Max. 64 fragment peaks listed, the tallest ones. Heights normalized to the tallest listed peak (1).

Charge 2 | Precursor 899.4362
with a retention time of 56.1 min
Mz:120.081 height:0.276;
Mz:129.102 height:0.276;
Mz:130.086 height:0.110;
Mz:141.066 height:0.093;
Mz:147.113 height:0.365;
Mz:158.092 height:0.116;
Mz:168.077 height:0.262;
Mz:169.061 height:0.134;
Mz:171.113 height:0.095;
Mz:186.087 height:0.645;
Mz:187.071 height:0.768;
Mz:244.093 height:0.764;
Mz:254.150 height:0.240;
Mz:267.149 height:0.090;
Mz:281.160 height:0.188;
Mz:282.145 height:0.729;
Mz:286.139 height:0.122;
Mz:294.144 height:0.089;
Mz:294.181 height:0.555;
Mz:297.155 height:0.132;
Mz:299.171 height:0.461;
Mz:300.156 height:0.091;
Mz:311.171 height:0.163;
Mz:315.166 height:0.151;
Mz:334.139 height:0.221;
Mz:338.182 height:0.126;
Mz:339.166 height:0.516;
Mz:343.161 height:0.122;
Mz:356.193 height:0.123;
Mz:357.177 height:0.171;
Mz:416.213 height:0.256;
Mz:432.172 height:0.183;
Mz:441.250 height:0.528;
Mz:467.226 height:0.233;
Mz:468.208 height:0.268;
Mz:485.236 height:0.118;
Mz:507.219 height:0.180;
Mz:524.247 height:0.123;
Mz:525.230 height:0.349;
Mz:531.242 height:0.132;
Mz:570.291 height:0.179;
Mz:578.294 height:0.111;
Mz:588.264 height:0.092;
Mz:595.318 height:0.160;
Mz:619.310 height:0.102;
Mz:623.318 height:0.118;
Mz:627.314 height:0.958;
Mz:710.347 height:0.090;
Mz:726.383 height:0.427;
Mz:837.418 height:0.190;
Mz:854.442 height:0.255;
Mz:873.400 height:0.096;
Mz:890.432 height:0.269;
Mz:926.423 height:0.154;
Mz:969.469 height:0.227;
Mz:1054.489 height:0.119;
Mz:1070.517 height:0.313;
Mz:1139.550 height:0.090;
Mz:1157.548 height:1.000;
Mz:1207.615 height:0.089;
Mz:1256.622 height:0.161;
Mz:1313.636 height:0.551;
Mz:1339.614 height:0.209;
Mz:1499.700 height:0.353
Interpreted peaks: 147.113 y1, 294.181 y2, 441.250 y3, 570.291 y4, 627.314 y5, 726.383 y6, 854.442 y7, 969.469 y8, 1070.517 y9, 1157.548 y10, 1256.622 y11, 1313.636 y12, 1499.700 y14, 186.087 b2, 299.171 b3, 356.193 b4, 485.236 b5, 129.102 y1-H2O, 130.086 y1-NH3, 837.418 y7-NH3, 168.077 b2-H2O, 169.061 b2-NH3, 281.160 b3-H2O, 282.145 b3-NH3, 338.182 b4-H2O, 339.166 b4-NH3, 467.226 b5-H2O, 468.208 b5-NH3, 524.247 b6-H2O, 525.230 b6-NH3, 623.318 b7-H2O, 710.347 b8-H2O, 926.423 b10-H2O, 1054.489 b11-H2O, 1339.614 b14-H2O, 158.092 a2, 890.432 prec-H2O^2+, 171.113 int GL, 187.071 int GE, 244.093 int DQ, 286.139 int EGV, 300.156 int LGE, 334.139 int GEF, 343.161 int DQV, 357.177 int GLGE, 432.172 int STDQ, 120.081 Imm-F
Hits: {"QGLGEGVSTDQVGEFFK": "confident"}
PTMs: none
Monoisotopic mass: 1796.8581 Da
Intensity explained: 87%
Cleavages seen: 15 of 16
Protein: TATA-binding protein-associated factor 2N (TAF15, Q92804)
Residues: 239-255
Taxon: Homo sapiens
Neutral mass: 1796.858 Da
Order not shown by the fragments: Q1-G2

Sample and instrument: This one is from Homo sapiens. Conditions of this sample: clinical group: histologically normal; time: adult; material: monocytes; extract: basic reversed-phase peptide fractionation; method: basic reversed-phase fractionation, LTQ Orbitrap Elite; fraction: 10. Precursors were fragmented using HCD.